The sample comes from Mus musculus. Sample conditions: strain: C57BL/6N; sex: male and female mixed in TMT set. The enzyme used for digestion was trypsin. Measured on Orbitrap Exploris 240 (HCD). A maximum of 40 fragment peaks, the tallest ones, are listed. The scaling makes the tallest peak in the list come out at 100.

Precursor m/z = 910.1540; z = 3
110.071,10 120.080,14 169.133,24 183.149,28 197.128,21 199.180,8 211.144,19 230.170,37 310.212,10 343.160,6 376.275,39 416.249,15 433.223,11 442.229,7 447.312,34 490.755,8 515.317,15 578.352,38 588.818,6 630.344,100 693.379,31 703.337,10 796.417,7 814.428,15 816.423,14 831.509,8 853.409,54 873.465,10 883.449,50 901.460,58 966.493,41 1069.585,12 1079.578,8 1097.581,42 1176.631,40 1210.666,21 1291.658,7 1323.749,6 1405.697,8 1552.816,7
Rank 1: [TMT6plex]-WVDPSSPVLLNDPILC[Carbamidomethyl]DMAK[TMT6plex]
Estimated confidence: very strong, 99%
Runners-up: none close
Explained intensity: 90%
Source protein: Aldo-keto reductase family 1, member C19 (Akr1c19, G3X9Y6)
Position in protein: 227-246
Measured neutral mass: 2727.440 Da
Residues the ladder does not order: P4-S5, P7-V8
Annotation:
110.071,10[unassigned] 120.080,14[unassigned] 169.133,24[int(PV-CO)] 183.149,28[int(PI-CO)] 197.128,21[int(PV)] 199.180,8[unassigned] 211.144,19[int(PI)] 230.170,37[intact tag] 310.212,10[int(PVL)] 343.160,6[int(LND)] 376.275,39[y1] 416.249,15[b1] 433.223,11[unassigned] 442.229,7[unassigned] 447.312,34[y2] 490.755,8[unassigned] 515.317,15[b2] 578.352,38[y3] 588.818,6[y8(2+)] 630.344,100[b3] 693.379,31[y4] 703.337,10[unassigned] 796.417,7[b5-H2O] 814.428,15[b5] 816.423,14[unassigned] 831.509,8[unassigned] 853.409,54[y5] 873.465,10[a6] 883.449,50[b6-H2O] 901.460,58[b6] 966.493,41[y6] 1069.585,12[a8] 1079.578,8[y7] 1097.581,42[b8] 1176.631,40[y8] 1210.666,21[b9] 1291.658,7[y9] 1323.749,6[b10] 1405.697,8[y10] 1552.816,7[b12]